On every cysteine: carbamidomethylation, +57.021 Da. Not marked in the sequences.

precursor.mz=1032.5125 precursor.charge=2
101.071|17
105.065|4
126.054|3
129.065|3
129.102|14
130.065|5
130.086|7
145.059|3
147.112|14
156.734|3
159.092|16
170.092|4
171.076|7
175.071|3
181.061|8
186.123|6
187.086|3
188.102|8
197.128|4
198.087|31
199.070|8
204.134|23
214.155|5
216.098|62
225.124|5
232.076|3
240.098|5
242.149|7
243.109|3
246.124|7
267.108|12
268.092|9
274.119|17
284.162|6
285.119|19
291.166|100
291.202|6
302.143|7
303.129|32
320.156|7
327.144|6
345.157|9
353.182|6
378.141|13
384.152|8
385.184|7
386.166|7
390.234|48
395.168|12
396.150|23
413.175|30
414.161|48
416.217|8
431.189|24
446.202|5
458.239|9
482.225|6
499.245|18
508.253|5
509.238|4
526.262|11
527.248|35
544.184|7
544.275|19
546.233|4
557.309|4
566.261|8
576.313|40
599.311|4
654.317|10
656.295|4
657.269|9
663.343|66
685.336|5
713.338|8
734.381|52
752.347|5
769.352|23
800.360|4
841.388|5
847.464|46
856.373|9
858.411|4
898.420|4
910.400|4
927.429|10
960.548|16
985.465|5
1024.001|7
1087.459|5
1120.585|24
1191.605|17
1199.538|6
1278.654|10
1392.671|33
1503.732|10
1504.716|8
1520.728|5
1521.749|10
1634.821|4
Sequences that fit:
1) QSSQIQNSACILASWVSGK | 99%
Chemical formula: C87H142N26O30S
Calculated mass: 2063.0106 Da
Precursor error: -0.1 ppm
Intensity explained: 71%
Measured neutral mass: 2063.010 Da
Residues the ladder does not order: Q1-S2, Q6-N7
Fragment assignments: 101.071 a1; 129.102 y1-18; 130.086 y1-17; 145.059 internal SG; 147.112 y1; 159.092 imm. W; 175.071 internal SS; 186.123 y2-18; 188.102 a2; 198.087 b2-18; 199.070 b2-17; 204.134 y2; 214.155 internal QI-28; 216.098 b2; 232.076 internal AC; 242.149 internal QI; 243.109 internal QN; 274.119 internal CI; 285.119 b3-18; 291.166 y3; 303.129 b3; 345.157 internal ACI; 390.234 y4; 413.175 b4-18; 414.161 b4-17; 431.189 b4; 458.239 internal ACIL; 526.262 b5-18; 527.248 b5-17; 544.275 b5; 576.313 y5; 654.317 b6-18; 663.343 y6; 734.381 y7; 769.352 b7-17; 847.464 y8; 856.373 b8-17; 960.548 y9; 1024.001 parent-17^2; 1120.585 y10; 1191.605 y11; 1199.538 b11-18; 1278.654 y12; 1503.732 y14-17

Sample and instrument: Proteins were digested with trypsin. These spectra were measured on Orbitrap Fusion Lumos.